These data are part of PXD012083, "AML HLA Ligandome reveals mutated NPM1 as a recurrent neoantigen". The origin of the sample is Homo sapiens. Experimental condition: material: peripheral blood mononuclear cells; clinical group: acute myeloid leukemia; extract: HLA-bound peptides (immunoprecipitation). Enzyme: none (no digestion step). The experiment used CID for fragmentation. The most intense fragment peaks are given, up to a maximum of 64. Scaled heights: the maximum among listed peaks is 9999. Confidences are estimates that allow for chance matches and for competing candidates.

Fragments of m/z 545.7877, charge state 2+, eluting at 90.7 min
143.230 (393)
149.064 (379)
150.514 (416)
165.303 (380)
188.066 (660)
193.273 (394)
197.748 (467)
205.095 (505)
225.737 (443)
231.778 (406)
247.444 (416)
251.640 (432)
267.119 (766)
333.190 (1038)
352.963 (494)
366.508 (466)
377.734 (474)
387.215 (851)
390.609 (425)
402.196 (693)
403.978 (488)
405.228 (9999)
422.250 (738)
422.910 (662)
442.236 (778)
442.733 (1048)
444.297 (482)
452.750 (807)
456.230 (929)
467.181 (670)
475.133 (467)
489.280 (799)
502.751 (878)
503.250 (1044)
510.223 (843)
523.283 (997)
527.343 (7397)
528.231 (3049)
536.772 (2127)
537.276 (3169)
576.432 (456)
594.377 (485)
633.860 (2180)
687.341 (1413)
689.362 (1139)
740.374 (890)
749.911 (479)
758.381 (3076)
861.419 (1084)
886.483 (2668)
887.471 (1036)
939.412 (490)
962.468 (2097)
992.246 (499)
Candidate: KTGDWVAKW, 0.99
Molecular formula: C52H75N13O13 | Monoisotopic mass: 1089.5607 Da | Precursor mass error: +0.1 ppm | Bonds covered: 6 of 8 | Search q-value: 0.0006 | Protein: Isoaspartyl peptidase/L-asparaginase (ASRGL1, Q7L266) | Residues: 270-278 | Taxon: Homo sapiens | Order taken from the database: G3-D4, W5-V6
Interpreted peaks:
- y1, 205.095
- y2, 333.190
- b4, 402.196
- precursor-NH3^2, 537.276
- b6, 687.341
- b7-H2O, 740.374
- b7, 758.381
- y7, 861.419
- b8, 886.483
- y8, 962.468